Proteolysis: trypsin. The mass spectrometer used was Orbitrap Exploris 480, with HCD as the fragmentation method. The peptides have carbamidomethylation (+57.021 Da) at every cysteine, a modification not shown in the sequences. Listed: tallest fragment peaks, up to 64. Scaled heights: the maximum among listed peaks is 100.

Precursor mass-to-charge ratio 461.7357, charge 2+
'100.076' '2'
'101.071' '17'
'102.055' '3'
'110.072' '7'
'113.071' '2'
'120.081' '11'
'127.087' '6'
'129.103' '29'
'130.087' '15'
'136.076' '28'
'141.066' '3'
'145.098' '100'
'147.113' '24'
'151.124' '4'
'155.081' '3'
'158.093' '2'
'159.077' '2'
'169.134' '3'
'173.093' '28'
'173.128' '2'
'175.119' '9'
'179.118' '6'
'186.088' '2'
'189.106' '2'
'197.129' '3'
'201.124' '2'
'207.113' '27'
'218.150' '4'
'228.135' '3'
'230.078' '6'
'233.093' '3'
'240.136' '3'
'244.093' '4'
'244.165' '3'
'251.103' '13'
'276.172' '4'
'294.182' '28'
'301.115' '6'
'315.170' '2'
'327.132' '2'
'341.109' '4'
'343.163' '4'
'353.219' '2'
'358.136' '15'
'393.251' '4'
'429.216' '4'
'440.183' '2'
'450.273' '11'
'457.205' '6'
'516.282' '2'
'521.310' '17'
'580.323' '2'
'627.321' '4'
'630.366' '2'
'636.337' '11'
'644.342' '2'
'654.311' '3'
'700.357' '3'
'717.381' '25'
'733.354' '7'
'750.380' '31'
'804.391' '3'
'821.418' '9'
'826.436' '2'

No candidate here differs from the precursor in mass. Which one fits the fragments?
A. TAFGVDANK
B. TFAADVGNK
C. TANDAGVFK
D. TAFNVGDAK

Result: C, TANDAGVFK.

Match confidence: confident
Ion assignments: a2 at 145.098, y7 at 750.380, y1-H2O at 129.103, y2 at 294.182, b2 at 173.093, y1 at 147.113, y5 at 521.310, int NDAG at 358.136, y1-NH3 at 130.087, y4 at 450.273, y6 at 636.337, immonium F at 120.081, y8 at 821.418, y7-NH3 at 733.354, int ND at 230.078, int AND at 301.115, y3 at 393.251, int DAG at 244.093, int DAGV at 343.163, y2-H2O at 276.172, y8-NH3 at 804.391, int AGV at 228.135, b2-H2O at 155.081, int AN at 186.088, int AN-CO at 158.093